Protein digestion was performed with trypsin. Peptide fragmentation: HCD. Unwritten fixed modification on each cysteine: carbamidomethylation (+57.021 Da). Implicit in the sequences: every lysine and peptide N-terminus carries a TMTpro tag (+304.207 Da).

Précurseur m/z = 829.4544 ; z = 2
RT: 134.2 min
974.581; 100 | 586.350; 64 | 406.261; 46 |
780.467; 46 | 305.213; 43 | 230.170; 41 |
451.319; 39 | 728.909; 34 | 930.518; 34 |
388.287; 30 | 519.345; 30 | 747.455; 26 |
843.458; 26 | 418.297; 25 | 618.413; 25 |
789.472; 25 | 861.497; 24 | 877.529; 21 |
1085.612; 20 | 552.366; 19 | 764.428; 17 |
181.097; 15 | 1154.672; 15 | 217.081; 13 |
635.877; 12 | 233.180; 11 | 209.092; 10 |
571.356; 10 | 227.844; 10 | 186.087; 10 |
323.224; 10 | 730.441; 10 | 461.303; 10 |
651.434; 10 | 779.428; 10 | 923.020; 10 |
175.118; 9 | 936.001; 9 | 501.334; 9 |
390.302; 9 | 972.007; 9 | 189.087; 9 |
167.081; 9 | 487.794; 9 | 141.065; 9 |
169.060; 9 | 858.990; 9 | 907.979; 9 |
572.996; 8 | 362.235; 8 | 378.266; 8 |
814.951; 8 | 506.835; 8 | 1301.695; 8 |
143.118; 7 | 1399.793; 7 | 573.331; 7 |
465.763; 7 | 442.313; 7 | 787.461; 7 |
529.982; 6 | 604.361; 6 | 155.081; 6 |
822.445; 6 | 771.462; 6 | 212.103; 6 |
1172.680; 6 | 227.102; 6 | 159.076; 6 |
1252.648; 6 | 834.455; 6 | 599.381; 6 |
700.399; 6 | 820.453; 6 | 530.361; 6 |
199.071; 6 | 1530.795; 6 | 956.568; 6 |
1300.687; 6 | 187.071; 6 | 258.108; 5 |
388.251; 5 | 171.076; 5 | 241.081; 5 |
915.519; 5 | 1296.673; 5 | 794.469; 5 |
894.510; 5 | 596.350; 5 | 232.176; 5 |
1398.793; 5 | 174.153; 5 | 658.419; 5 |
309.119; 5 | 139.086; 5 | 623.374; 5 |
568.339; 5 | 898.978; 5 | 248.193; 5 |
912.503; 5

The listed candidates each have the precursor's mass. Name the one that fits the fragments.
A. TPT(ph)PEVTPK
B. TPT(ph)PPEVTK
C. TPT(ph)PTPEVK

B: TPT(ph)PPEVTK. Matched b and y ions: 6 for A, 8 for B and 6 for C.

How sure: 0.99
Fragment assignments: 974.581 (y(6)+); 586.350 (b(3)-H3PO4+); 406.261 (b(1)+); 305.213 (whole tag); 451.319 (y(1)+); 877.529 (y(5)+); 552.366 (y(2)+); 1154.672 (y(8)-H3PO4+); 651.434 (y(3)+); 487.794 (y(6)++); 378.266 (a(1)+); 1252.648 (y(8)+); 820.453 (precursor-H2O++); 956.568 (y(6)-H2O+)